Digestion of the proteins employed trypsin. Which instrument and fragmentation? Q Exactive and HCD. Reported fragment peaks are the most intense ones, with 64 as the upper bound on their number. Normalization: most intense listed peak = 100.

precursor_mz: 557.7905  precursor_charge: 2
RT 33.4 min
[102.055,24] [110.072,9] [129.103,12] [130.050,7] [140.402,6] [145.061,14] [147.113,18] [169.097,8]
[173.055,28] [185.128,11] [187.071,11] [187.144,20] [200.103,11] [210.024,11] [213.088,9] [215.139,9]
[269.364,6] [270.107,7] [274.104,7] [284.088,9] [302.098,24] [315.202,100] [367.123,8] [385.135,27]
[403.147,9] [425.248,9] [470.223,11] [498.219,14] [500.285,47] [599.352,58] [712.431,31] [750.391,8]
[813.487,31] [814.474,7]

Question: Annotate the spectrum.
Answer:
Imm-E 102.055
y1-H2O 129.103
a2 145.061
y1 147.113
int. PA 169.097
b2 173.055
int. GE 187.071
int. TL-CO 187.144
int. TL 215.139
a3 274.104
b3-H2O 284.088
b3 302.098
y3 315.202
b4-H2O 385.135
b4 403.147
y4-H2O 425.248
b5-H2O 498.219
y5 500.285
y6 599.352
y7 712.431
y8 813.487

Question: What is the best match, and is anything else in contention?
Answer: DGETLVGQPAK
Chance of being right: 99%

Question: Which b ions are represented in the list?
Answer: b2, b3 and b4.